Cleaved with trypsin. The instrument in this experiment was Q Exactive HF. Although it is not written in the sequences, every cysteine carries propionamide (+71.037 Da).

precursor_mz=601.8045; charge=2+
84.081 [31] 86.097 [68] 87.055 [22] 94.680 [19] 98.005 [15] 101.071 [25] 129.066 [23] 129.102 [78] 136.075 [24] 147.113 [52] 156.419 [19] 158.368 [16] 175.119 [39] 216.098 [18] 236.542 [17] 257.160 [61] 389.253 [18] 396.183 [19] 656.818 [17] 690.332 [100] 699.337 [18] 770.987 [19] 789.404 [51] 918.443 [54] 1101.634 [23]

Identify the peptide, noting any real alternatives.
- AGGVEVGEDTIR, secure

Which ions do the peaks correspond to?
y1 = 175.119, y3 = 389.253, y6 = 690.332, y7 = 789.404, y8 = 918.443, b2 = 129.066, b8 = 699.337, b5-H2O = 396.183, a2 = 101.071, immonium L/I = 86.097